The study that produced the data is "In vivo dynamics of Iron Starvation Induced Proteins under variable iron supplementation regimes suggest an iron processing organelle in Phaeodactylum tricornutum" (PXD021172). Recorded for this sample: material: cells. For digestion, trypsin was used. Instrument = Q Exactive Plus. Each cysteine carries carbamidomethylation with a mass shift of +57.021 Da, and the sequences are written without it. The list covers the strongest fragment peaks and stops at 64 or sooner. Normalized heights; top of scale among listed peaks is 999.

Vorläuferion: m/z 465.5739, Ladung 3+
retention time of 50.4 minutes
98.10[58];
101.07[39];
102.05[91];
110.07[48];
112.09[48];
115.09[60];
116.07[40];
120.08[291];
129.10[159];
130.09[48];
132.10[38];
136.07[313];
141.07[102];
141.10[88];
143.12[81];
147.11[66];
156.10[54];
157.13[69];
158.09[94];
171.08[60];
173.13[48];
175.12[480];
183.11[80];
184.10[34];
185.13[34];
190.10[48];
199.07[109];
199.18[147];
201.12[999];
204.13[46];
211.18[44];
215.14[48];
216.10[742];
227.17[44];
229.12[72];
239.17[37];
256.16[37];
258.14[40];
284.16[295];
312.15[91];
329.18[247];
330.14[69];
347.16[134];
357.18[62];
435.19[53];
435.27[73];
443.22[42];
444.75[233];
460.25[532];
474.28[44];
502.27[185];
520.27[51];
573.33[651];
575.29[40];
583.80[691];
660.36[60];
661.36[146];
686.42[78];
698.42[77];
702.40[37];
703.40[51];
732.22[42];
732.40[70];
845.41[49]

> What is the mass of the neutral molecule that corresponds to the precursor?
A neutral mass of 1393.700 Da follows from (m/z − 1.00728) × 3.

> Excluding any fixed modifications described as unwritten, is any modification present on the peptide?
Modifications to report: none.

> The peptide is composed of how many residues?
11 amino acid residues.

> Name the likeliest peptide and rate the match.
{"DLYDRAPELFR": "99%"}

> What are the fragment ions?
a2 (201.12); y9(2+) (583.80); y1 (175.12); Y immonium (136.07); F immonium (120.08); y7(2+) (444.75); y8(2+) (502.27); y5 (661.36); y1-NH3 (158.09); E immonium (102.05); y3 (435.27); b2 (229.12); y6 (732.40); int(YDR) (435.19); R-NH3 immonium (112.09); y9-NH3(2+) (575.29)

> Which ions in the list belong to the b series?
b2.